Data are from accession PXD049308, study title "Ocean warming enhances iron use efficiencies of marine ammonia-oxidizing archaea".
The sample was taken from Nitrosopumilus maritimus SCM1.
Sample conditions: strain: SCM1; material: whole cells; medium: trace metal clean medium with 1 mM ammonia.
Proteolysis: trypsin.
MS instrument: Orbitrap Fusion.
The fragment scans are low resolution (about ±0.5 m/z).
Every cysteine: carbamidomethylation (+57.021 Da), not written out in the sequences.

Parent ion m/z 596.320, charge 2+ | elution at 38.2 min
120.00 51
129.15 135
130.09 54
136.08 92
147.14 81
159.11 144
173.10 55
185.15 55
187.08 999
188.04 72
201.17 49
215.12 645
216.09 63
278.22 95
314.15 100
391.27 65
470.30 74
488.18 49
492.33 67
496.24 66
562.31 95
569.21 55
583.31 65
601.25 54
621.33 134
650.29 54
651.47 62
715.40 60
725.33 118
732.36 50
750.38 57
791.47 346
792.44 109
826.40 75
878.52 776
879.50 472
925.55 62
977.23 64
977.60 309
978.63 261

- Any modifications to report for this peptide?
  No reportable modification.

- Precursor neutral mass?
  1190.625 Da, calculated as (m/z − 1.00728) × 2.

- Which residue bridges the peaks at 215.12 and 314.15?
  Peak-to-peak difference 99.03; matches valine (V), residue mass 99.07.

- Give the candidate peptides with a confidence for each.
  1. DVVSGIETIMK | 0.99

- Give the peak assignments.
  147.14 -> y1 +K | 278.22 -> y2 +M | 391.27 -> y3 +I | 492.33 -> y4 +T | 621.33 -> y5 +E | 791.47 -> y7 +GI | 878.52 -> y8 +S | 977.60 -> y9 +V | 215.12 -> b2 +DV | 314.15 -> b3 +V | 129.15 -> y1-18 | 187.08 -> a2 | 792.44 -> y7 13C | 879.50 -> y8 13C

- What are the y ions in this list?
  y1, y2, y3, y4, y5, y7, y8 and y9.

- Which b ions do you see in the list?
  b2 and b3.

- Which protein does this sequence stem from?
  NAD-dependent epimerase/dehydratase (Nmar_0122, A9A161), residues 220 to 230.